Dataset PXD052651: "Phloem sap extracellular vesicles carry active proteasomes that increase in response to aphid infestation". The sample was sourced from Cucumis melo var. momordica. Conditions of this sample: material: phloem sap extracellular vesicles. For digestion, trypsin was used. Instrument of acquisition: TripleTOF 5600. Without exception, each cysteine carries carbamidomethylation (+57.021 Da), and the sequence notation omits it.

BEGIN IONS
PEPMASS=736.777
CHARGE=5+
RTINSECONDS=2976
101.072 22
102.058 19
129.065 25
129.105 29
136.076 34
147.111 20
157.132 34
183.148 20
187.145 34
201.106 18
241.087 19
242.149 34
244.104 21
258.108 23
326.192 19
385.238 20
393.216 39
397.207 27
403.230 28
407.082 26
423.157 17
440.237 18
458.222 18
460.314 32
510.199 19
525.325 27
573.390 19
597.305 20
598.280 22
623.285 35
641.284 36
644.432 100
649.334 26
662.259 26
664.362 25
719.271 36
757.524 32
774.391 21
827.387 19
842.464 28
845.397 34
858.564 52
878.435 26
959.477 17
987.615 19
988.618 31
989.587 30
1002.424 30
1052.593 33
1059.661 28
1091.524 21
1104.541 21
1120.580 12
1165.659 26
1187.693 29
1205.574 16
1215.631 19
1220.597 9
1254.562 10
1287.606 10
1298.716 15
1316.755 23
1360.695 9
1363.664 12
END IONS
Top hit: AIGSGSEGADSSLQEQYNKDLTLQEAETIALSILK
Certainty: high, 90%
Other contenders: n/a
PTMs: none; Molecular formula: C157H259N41O60; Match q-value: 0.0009; Source protein: Proteasome subunit alpha type (E5676_scaffold302G00380, A0A5A7TPN9); Measured neutral mass: 3678.849 Da; Stretches of unproven order: A1-G3, S4-Q24, E25-A26
Marked peaks:
644.43	y6
858.56	y8
641.28	b8-18
136.08	immonium Y
157.13	a2
187.15	y3^2
242.15	b3
757.52	y7
460.31	y4
1187.69	y11
258.11	int. EGA
101.07	immonium Q
147.11	y1
573.39	y5
987.62	y9
458.22	int. SLQE
1298.72	y12-17